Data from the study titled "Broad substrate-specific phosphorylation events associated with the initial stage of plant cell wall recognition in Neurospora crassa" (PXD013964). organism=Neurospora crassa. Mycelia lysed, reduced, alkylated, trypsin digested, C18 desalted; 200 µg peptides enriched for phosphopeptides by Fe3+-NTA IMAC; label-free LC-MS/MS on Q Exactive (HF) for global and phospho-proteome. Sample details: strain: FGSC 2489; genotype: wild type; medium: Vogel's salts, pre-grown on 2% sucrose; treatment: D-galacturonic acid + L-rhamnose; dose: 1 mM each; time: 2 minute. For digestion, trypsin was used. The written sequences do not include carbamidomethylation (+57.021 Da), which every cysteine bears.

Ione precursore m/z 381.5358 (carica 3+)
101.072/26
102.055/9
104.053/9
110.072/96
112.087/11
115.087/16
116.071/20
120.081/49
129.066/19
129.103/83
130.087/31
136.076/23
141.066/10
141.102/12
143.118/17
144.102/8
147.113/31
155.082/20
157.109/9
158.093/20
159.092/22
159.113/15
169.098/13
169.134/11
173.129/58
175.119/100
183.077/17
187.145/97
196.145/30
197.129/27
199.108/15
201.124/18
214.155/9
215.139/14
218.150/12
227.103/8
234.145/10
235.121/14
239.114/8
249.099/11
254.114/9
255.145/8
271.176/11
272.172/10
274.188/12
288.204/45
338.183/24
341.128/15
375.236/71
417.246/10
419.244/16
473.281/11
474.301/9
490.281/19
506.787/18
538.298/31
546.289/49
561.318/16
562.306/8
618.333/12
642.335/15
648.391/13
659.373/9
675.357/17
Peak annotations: a(1) at 101.07; immonium E at 102.06; immonium H at 110.07; immonium R-NH3 at 112.09; immonium Y at 136.08; y(1)-H2O at 157.11; y(1)-NH3 at 158.09; y(1) at 175.12; a(2) at 214.16; y(2) at 338.18; y(4) at 538.30; y(5) at 675.36
First choice: QIPEHSLYR - 98%
Modified residues: none | Theoretical neutral mass: 1141.5880 Da | Bond coverage: 4 of 8 | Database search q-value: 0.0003 | Precursor neutral mass: 1141.586 Da | Residues whose order the peaks leave open: Q1-E4, S6-L7